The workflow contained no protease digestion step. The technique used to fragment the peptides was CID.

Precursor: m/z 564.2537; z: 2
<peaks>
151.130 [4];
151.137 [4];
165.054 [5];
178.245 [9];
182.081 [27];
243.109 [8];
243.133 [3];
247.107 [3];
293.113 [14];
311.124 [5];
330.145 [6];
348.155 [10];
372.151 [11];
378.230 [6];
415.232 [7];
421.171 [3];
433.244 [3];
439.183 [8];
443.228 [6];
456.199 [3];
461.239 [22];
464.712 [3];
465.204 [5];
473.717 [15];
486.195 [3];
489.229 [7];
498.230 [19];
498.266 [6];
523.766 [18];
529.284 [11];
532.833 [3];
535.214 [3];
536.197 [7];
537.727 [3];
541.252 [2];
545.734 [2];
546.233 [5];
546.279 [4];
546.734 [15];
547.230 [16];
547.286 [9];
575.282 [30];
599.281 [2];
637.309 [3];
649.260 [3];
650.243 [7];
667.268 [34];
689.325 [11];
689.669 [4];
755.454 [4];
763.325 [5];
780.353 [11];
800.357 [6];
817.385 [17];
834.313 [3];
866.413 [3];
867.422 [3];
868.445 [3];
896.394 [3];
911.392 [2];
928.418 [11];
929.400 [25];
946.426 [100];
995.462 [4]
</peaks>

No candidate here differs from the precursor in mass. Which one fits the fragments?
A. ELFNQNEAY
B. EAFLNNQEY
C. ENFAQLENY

Answer B: EAFLNNQEY. Series b and y, matched ions: 3 for A, 11 for B and 2 for C.

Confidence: secure
Peak annotations: y(1) 182.081 | int(NQ) 243.109 | y(2)-H2O 293.113 | y(2) 311.124 | b(3)-H2O 330.145 | b(3) 348.155 | int(NQE) 372.151 | y(3)-H2O 421.171 | a(4) 433.244 | y(3) 439.183 | b(4)-H2O 443.228 | b(4) 461.239 | int(NNQE) 486.195 | y(4)-H2O 535.214 | y(4)-NH3 536.197 | a(5) 547.286 | b(5) 575.282 | y(5)-H2O 649.260 | y(5)-NH3 650.243 | y(5) 667.268 | b(6) 689.325 | y(6)-NH3 763.325 | y(6) 780.353 | b(7)-NH3 800.357 | b(7) 817.385 | b(8)-H2O 928.418 | b(8)-NH3 929.400 | b(8) 946.426